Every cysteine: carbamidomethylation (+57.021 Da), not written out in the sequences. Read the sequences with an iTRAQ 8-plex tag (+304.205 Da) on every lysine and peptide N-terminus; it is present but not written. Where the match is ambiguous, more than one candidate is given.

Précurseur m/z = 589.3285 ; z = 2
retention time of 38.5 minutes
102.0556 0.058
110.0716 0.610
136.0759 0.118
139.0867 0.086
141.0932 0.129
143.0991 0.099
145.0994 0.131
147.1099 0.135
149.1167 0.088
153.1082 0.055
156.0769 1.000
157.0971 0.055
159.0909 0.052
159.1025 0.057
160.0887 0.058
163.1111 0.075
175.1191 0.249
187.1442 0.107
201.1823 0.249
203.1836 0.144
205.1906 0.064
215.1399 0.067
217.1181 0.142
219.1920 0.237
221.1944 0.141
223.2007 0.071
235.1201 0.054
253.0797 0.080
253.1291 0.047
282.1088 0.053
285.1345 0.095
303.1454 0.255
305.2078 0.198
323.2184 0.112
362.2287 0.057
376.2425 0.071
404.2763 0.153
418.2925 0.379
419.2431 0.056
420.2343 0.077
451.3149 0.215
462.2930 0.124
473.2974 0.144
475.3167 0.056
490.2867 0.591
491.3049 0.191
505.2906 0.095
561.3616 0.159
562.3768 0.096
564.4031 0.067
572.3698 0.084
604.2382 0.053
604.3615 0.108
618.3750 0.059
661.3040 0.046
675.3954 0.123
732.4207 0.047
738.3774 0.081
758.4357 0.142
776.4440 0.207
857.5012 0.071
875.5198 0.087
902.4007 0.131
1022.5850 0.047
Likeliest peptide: LGEATVFH 0.99
PTMs: only the fixed ones
Chemical formula: C47[13C]7H84N13[15N]O15
Matched intensity: 36%
Backbone bonds with an ion: 7 of 7
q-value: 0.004
Taxon: Penaeus vannamei
Cleavage: one end was not made by the enzyme
Labelled peaks:
102.06: immonium E
110.07: immonium H
156.08: y1+
285.13: y2-H2O+
303.15: y2+
418.29: b1+
475.32: b2+
604.36: b3+
675.40: b4+
758.44: b5-H2O+
776.44: b5+
857.50: b6-H2O+
875.52: b6+
1022.59: b7+

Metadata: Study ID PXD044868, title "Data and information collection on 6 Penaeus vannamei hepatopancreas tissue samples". The biological source of the sample is Penaeus vannamei. Sample conditions: material: hepatopancreas; treatment: white spot syndrome virus infection; time: 12 h post infection. Digested with trypsin. Instrument: Q Exactive HF.